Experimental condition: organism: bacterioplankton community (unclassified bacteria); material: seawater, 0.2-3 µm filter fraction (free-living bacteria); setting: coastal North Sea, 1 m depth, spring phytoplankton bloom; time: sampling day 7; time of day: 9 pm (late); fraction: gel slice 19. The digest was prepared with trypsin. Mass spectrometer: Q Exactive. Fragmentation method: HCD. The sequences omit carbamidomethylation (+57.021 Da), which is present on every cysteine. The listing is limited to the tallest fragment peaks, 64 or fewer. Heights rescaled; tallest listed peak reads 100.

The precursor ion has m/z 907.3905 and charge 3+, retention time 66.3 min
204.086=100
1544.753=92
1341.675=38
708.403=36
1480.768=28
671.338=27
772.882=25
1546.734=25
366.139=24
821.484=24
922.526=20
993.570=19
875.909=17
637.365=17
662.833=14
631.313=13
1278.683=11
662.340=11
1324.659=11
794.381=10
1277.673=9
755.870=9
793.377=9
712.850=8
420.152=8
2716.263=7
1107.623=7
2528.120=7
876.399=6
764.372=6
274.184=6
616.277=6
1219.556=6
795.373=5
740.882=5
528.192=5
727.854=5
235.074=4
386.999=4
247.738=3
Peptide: M(ox)SN(HexNAc2Hex6)ATLASYIVR (fairly confident)
Modified residues: oxidation on M1 and an N-glycan of composition HexNAc2Hex6 on N3 | Formula: C109H182N18O59S | Precursor error: -0.7 ppm | Explained intensity: 67% | Bonds covered: 7 of 11 | Order taken from the database: M1-S2, S8-I10, V11-R12
Annotated peaks:
204.086=100 HexNAc
1544.753=92 Y1
1341.675=38 Y0
708.403=36 y6
1480.768=28 ?
671.338=27 Y0^2
772.882=25 Y1^2
1546.734=25 ?
366.139=24 HexHexNAc
821.484=24 y7
922.526=20 y8
993.570=19 y9
875.909=17 ?
637.365=17 y5
662.833=14 ?
631.313=13 ?
1278.683=11 ?
662.340=11 ?
1324.659=11 ?
794.381=10 ?
1277.673=9 ?
755.870=9 ?
793.377=9 ?
712.850=8 ?
420.152=8 b4
2716.263=7 ?
1107.623=7 y10
2528.120=7 ?
876.399=6 ?
764.372=6 ?
274.184=6 y2
616.277=6 b6-18
1219.556=6 ?
795.373=5 ?
740.882=5 ?
528.192=5 Hex2HexNAc
727.854=5 ?
235.074=4 b2
386.999=4 ?
247.738=3 ?